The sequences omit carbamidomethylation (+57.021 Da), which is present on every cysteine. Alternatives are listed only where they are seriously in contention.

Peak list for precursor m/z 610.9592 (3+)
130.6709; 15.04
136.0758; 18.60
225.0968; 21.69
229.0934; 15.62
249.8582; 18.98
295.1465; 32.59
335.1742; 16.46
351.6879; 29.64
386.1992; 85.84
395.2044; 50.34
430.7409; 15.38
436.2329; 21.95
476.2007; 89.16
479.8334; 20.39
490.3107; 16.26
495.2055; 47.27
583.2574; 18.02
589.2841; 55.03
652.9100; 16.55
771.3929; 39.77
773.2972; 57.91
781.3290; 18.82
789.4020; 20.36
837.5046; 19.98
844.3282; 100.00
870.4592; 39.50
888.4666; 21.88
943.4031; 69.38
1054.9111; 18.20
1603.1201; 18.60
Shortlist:
  SHNHILSVVAYDCGMK	very strong
Mods: only the fixed ones; Elemental formula: C78H123N23O24S2; Monoisotopic mass: 1829.8553 Da; Backbone bonds with an ion: 10 of 15; Order not fixed by the main ion series: S1-H2, N3-H4, Y11-D12, G14-K16
Assigned peaks: 136.0758 = immonium Y | 225.0968 = b2 | 295.1465 = b5^2 | 335.1742 = y3 | 351.6879 = b6^2 | 386.1992 = b7-H2O^2 | 395.2044 = b7^2 | 476.2007 = b4 | 495.2055 = y4 | 589.2841 = b5 | 771.3929 = b7-H2O | 773.2972 = y6 | 789.4020 = b7 | 844.3282 = y7 | 870.4592 = b8-H2O | 888.4666 = b8 | 943.4031 = y8

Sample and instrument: This one is from Trichoplusia ni. Human UBR4/KCMF1/CALM1 E4 ubiquitin ligase complexes (wild type and deletions of the KCMF1 ZZ-DZB domain, the UBR4 BS2 domain or the UBR4 UBL domain) were purified from insect cells. LC-MS identified insect proteins that copurify with the complexes, looking for proteins lost on domain deletion. Digests with three proteases were used to map the native N-termini of the copurified proteins. Each run is a combined search result covering several complex variants. Conditions of this sample: strain: High Five cells; material: purified recombinant human UBR4/KCMF1/CALM1 complex with copurified insect proteins; extract: HisTrap affinity and size-exclusion purification. Peptides were generated by digestion with trypsin. Setup: Orbitrap Exploris 480, HCD.